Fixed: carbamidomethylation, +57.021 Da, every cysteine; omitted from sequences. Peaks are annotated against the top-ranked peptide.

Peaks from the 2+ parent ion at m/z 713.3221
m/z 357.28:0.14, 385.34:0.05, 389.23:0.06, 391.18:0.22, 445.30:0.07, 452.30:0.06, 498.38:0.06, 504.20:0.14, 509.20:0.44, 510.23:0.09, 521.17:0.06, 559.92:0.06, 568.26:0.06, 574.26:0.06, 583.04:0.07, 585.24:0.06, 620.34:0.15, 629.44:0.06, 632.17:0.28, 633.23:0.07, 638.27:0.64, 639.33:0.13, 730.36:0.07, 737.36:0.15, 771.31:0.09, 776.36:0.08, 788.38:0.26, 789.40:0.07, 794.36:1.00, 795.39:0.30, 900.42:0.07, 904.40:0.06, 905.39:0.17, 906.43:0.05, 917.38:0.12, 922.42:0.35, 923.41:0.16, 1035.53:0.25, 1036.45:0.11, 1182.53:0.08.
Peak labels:
y8	794.36
y6	638.27
y5	509.20
y9	922.42
y8 iso1	795.39
b5	632.17
b7	788.38
y10	1035.53
b3	391.18
y9-NH3	905.39
y9 iso1	923.41
y6-H2O	620.34
y7	737.36
b4	504.20
y6 iso1	639.33
b8	917.38
y10 iso1	1036.45
y5 iso1	510.23
b7-NH3	771.31
y11	1182.53
y8-H2O	776.36
b7 iso1	789.40
b8-NH3	900.42
b5 iso1	633.23
y9-H2O	904.40
y4	452.30
y9-NH3 iso1	906.43
Ranked matches:
1. NEM(ox)LQGVEGGM(ox)TK | confident, 99%
PTMs: oxidation on M3 and oxidation on M11
Precursor mass error: +1.5 ppm
Explained intensity: 86%
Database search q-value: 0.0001
Organism: Bdellovibrio bacteriovorus
Precursor neutral mass: 1424.630 Da

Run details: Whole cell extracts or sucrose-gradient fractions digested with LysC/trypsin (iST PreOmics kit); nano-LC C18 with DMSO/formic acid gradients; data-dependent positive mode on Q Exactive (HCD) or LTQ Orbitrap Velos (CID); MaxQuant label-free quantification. Sample details: organism: Bdellovibrio bacteriovorus; material: cells; extract: sucrose gradient top fraction (soluble cytosolic proteins); method: LTQ Orbitrap Velos, CID, 120 min stepped gradient. The protease used was trypsin. Fragmentation was carried out by CID. Fragments were measured at unit resolution, so match them within 0.5 m/z.